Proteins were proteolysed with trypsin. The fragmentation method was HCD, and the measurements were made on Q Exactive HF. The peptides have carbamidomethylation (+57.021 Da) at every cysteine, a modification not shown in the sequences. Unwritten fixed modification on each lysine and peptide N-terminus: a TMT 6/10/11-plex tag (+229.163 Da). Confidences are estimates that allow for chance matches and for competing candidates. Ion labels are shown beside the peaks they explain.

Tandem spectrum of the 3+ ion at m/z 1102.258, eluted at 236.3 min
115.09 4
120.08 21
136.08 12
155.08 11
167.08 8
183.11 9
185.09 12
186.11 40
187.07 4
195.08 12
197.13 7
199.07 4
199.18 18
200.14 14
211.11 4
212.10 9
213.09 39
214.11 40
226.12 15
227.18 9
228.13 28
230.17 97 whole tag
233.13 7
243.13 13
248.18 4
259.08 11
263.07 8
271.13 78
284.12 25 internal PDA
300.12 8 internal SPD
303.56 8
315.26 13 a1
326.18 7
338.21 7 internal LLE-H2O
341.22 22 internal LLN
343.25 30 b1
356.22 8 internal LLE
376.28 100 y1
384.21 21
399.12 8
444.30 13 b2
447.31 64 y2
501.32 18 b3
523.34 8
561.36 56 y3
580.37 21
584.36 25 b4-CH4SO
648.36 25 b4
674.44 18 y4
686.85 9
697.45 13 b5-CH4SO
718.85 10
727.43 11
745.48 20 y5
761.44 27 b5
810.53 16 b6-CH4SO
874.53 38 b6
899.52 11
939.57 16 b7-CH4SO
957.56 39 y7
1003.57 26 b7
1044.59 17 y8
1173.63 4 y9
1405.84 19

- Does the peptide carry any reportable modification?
  Yes, it carries oxidation on M4 and oxidation on M8.

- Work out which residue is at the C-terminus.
  K, lysine.

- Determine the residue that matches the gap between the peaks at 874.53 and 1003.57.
  The interval measures 129.04 and matches glutamate (E), residue mass 129.04.

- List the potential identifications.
  ITGM(+15.99)LLEM(+15.99)DNGELLNLLESPDALNAK, firm